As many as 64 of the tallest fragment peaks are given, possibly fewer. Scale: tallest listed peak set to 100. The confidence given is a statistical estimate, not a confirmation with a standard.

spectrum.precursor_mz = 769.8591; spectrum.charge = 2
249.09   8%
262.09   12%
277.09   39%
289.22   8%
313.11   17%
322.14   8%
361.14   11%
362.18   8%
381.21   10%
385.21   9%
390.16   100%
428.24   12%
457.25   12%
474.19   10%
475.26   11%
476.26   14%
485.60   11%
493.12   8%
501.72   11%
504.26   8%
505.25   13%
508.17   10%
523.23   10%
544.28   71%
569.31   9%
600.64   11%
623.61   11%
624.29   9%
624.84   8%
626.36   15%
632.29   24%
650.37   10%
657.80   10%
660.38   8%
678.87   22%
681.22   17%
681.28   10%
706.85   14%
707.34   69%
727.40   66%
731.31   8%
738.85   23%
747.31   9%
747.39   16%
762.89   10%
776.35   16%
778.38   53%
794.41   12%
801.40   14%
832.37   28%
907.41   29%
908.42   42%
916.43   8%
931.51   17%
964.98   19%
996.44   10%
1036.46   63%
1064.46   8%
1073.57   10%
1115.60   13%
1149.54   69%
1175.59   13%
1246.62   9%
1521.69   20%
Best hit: M[Oxidation]ELIEEAYSNPAR - 0.99
PTMs: oxidation on M1
Calculated monoisotopic mass: 1537.7083 Da
Mass error: -3.0 ppm
Intensity explained: 46%
Protein match: Poly(ADP-ribose) polymerase family member 12 (PARP12, E1B7S1)
Location: 316-328
Precursor neutral mass: 1537.704 Da
Order taken from the database: M1-E2, N10-R13
Explained peaks: 249.09 a2, 277.09 b2, 362.18 a3, 390.16 b3, 457.25 y4, 544.28 y5, 632.29 b5, 707.34 y6, 778.38 y7, 832.37 b7, 907.41 y8, 1036.46 y9, 1064.46 b9-H2O, 1149.54 y10

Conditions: Origin (species): Bos taurus. Digestion of the proteins employed trypsin. Tandem mass spectra were obtained on timsTOF.